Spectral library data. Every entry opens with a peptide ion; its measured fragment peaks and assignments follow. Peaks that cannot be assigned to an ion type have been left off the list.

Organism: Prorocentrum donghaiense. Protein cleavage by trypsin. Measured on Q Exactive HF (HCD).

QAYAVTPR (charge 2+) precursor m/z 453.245
173.1282 1000 (VT-CO internal)
136.0756 835 (immonium Y)
706.3883 460 (y6)
543.3232 391 (y5)
182.0923 378 (b2-H2O)
472.2859 276 (y4)
373.2174 253 (y3)
175.1194 175 (y1)
346.1409 174 (b3-NH3)
172.1074 168 (a2)
255.1442 163 (y2-NH3)
201.1230 132 (VT internal)
272.1704 108 (y2)
183.0768 87 (b2-NH3)
207.1128 57 (AY-CO internal)
101.0711 55 (a1)
235.1070 50 (AY internal)
777.4313 49 (y7)
345.1566 38 (b3-H2O)
417.1772 36 (b4-NH3)
356.1915 33 (y3-NH3)
Reliability: 0.99

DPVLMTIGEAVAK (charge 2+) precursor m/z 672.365
312.1544 1000 (b3)
213.0865 629 (b2)
919.4901 388 (y9)
129.1022 330 (y1-H2O)
200.1387 327 (y2-H2O)
425.2386 302 (b4)
185.0915 295 (a2)
788.4484 289 (y8)
574.3167 277 (y6)
147.1124 257 (y1)
197.1276 225 (PV internal)
1032.5762 220 (y10)
201.1236 192 (y2-NH3)
130.0861 184 (y1-NH3)
258.1083 166 (GEA internal)
218.1500 166 (y2)
294.1443 161 (b3-H2O)
169.1333 157 (PV-CO internal)
388.2536 156 (y4)
185.1647 145 (VL-CO internal)
687.4035 135 (y7)
104.0531 126 (immonium M)
102.0551 120 (immonium E)
213.1599 105 (VL internal)
Reliability: 0.99

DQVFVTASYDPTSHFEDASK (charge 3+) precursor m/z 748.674
244.0923 1000 (b2)
343.1602 289 (b3)
1118.5096 229 (y10)
120.0808 196 (immonium F)
247.1434 179 (VF internal)
219.1488 159 (VF-CO internal)
227.0655 141 (b2-NH3)
129.1022 97 (y1-H2O)
147.1125 96 (y1)
136.0754 90 (immonium Y)
305.1818 83 (y3)
1233.5334 80 (y11)
234.1441 77 (y2)
226.0818 72 (b2-H2O)
173.0916 69 (TA internal)
366.1297 69 (SYD internal)
201.1231 58 (VT internal)
216.0978 54 (a2)
130.0862 53 (y1-NH3)
490.2253 52 (b4)
696.3187 50 (y6)
145.0970 48 (TA-CO internal)
260.1229 48 (TAS internal)
348.1909 47 (FVT internal)
420.2098 45 (y4)
183.1128 45 (VT-H2O internal)
833.3751 43 (y7)
330.1799 38 (FVT-H2O internal)
920.4088 38 (y8)
242.1135 37 (TAS-H2O internal)
326.1319 36 (b3-NH3)
Reliability: 0.99

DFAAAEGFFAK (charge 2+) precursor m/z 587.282
235.1071 1000 (a2)
120.0808 559 (immonium F)
263.1018 465 (b2)
334.1396 235 (b3)
147.1127 217 (y1)
129.1022 179 (y1-H2O)
769.3816 159 (y7)
218.1493 121 (y2)
365.2169 116 (y3)
840.4233 114 (y8)
201.1227 112 (y2-NH3)
911.4537 106 (y9)
130.0862 102 (y1-NH3)
569.3030 99 (y5)
102.0549 95 (immonium E)
143.0813 84 (AA internal)
201.0858 79 (AE internal)
187.0707 48 (EG internal)
Reliability: 0.99

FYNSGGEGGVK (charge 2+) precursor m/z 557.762
120.0808 1000 (immonium F)
136.0755 882 (immonium Y)
283.1433 717 (a2)
804.3830 411 (y9)
690.3405 212 (y8)
129.1022 176 (y1-H2O)
147.1126 140 (y1)
603.3087 137 (y7)
360.2237 127 (y4)
787.3585 122 (y9-NH3)
311.1380 114 (b2)
130.0864 70 (y1-NH3)
967.4465 66 (y10)
546.2876 59 (y6)
278.1136 47 (YN internal)
246.1801 46 (y2)
303.2014 39 (y3)
786.3719 35 (y9-H2O)
950.4201 32 (y10-NH3)
202.0817 26 (NS internal)
Reliability: 0.99

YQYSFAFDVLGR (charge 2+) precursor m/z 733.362
136.0753 1000 (immonium Y)
120.0807 429 (immonium F)
292.1278 370 (b2)
1174.5836 333 (y10)
1011.5237 202 (y9)
175.1185 180 (y1)
777.4235 154 (y7)
444.2919 147 (y4)
275.1008 130 (b2-NH3)
924.4907 114 (y8)
101.0711 83 (immonium Q)
706.3934 76 (y6)
232.1395 52 (y2)
274.1185 44 (b2-H2O)
Reliability: 0.90